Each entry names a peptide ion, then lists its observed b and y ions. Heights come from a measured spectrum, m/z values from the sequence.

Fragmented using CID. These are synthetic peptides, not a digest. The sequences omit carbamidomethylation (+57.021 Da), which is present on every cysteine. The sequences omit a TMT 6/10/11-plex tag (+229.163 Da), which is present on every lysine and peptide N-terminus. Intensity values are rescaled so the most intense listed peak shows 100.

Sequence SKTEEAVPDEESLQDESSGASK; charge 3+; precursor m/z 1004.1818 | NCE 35
376.276 7 y1
452.779 10 b4++
463.308 16 y2
517.300 25 b5++
534.345 6 y3
552.819 53 b6++
569.283 1 y9++
591.366 22 y4
602.353 88 b7++
625.825 1 y10++
650.879 2 b8++
674.460 1 b2
678.398 23 y5
708.393 34 b9++
765.430 36 y6
772.914 14 b10++
775.508 1 b3
837.435 19 b11++
880.951 17 b12++
894.473 33 y7
904.550 62 b4
937.493 15 b13++
953.958 6 y16++
1009.500 27 y8
1033.593 7 b5
1059.036 35 b15++
1104.630 20 b6
1123.557 28 b16++
1137.558 25 y9
1167.073 25 b17++
1203.698 100 b7
1210.589 18 b18++
1239.100 7 b19++
1250.643 10 y10
1274.619 33 b20++
1318.135 7 b21++
1337.675 17 y11
1415.778 5 b9
1466.717 6 y12
1544.821 3 b10
1595.760 13 y13
1673.863 5 b11
1710.787 2 y14
1760.895 2 b12
1807.839 30 y15
1873.979 3 b13
1906.908 1 y16
1977.945 1 y17

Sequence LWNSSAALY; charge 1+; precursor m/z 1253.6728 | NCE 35
529.334 6 b2
643.377 9 b3
730.409 10 b4
817.441 17 b5
888.478 35 b6
911.426 1 y8
959.515 82 b7
1072.599 100 b8

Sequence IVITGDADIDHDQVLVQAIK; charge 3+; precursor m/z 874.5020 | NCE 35
344.731 1 y4++
376.276 2 y1
442.323 1 b2
489.360 1 y2
500.342 1 y7++
560.397 2 y3
564.371 1 y8++
656.454 4 b4
688.456 100 y4
690.414 15 y10++
713.476 4 b5
804.470 8 y12++
861.983 37 y13++
897.502 12 y14++
899.540 8 b7
900.608 62 y6
917.991 59 b15++
955.015 4 y15++
967.525 49 b16++
983.526 2 y16++
999.676 19 y7
1014.567 30 b8
1031.555 29 b17++
1034.050 6 y17++
1067.073 30 b18++
1123.615 17 b19++
1127.651 29 b9
1140.126 8 y19++
1242.762 40 y9
1379.737 5 b11
1494.764 4 b12
1721.891 1 b14

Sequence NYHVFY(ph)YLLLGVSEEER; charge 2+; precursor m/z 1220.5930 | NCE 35
344.213 2 b1
433.204 16 y3
459.730 8 y8++
507.276 13 b2
516.272 6 y9++
562.247 7 y4
644.335 46 b3
649.279 38 y5
654.346 7 y11++
705.328 14 b8++
743.404 50 b4
748.347 16 y6
761.870 17 b9++
775.861 12 y12++
805.369 100 y7
818.412 16 b10++
846.923 31 b11++
849.395 19 y13++
890.472 39 b5
896.457 25 b12++
898.929 14 y14++
918.453 80 y8
939.973 15 b13++
967.458 14 y15++
1004.495 23 b14++
1031.537 67 y9
1048.990 41 y16++
1069.016 32 b15++
1133.502 66 b6
1144.621 85 y10
1296.565 39 b7
1307.684 47 y11
1409.649 43 b8
1522.733 74 b9
1550.714 35 y12
1635.817 58 b10
1692.839 20 b11
1697.782 58 y13
1791.907 19 b12
1796.851 12 y14
1878.939 7 b13
1933.910 20 y15

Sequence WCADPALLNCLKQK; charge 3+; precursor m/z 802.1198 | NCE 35
376.276 12 y1
416.250 4 b1
431.300 2 y3++
487.842 3 y4++
504.334 6 y2
567.857 6 y5++
576.280 6 b2
624.879 6 y6++
647.317 4 b3
681.421 10 y7++
737.963 6 y8++
762.344 69 b4
822.008 100 y10++
859.397 1 b5
861.592 8 y3
879.521 2 y11++
915.040 4 y12++
930.434 7 b6
951.013 8 b12++
974.676 4 y4
995.055 13 y13++
1015.042 7 b13++
1043.518 6 b7
1134.707 3 y5
1156.602 5 b8
1248.750 7 y6
1270.645 2 b9
1361.834 3 y7
1430.676 1 b10